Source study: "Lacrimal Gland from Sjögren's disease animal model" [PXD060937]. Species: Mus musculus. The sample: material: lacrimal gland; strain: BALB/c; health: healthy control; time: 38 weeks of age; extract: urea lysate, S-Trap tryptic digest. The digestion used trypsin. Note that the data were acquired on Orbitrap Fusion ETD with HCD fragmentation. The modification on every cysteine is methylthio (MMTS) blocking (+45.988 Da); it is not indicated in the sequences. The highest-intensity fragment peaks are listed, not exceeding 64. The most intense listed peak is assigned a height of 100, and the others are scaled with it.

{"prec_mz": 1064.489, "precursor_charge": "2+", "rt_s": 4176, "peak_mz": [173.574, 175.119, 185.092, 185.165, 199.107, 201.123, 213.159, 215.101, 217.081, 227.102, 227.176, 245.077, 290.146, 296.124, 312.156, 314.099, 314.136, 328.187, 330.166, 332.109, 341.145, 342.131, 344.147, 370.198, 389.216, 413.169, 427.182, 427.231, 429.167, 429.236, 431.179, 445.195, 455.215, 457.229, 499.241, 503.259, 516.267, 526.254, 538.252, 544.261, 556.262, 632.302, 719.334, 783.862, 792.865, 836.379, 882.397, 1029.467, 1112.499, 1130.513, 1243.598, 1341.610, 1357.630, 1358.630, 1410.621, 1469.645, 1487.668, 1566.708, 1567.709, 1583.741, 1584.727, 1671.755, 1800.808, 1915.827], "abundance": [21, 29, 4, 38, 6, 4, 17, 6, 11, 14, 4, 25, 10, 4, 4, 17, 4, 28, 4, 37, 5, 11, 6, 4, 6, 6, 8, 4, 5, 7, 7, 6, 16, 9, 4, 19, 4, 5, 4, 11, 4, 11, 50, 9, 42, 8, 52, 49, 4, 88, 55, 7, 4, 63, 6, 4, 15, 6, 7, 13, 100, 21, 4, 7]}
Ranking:
- LVDESPEN(+0.98)LTFYSENVDR [99%]
PTMs: deamidation on N8; Organism: Mus musculus; Observed mass: 2126.963 Da
Interpreted peaks:
y13	1584.727
y9	1130.513
y11	1358.630
y10	1243.598
y7	882.397
y6	719.334
y8	1029.467
y13(2+)	792.865
a2	185.165
int DES	332.109
y1	175.119
b3	328.187
int DE	245.077
y14	1671.755
y4	503.259
b2	213.159
int DES-18	314.099
int PEN(+0.98)L	455.215
y12	1487.668
int PE	227.102
b5	544.261
int ES	217.081
int PEN(+0.98)	342.131
y5	632.302
y2	290.146
y13-18(2+)	783.862
b4	457.229
y14(2+)	836.379
a4	429.236
y16	1915.827
int VDES	431.179
y11-17	1341.610
y13-17	1567.709
int VDE	344.147
int VD	215.101
y13-18	1566.708
int PE-28	199.107
y3	389.216
b5-18	526.254
int ESP-18	296.124
int SP	185.092
y12-18	1469.645
a5	516.267
y15	1800.808
int PEN(+0.98)LT	556.262
int N(+0.98)LT-18	312.156
int ESP	314.136
int N(+0.98)LT	330.166
y9-18	1112.499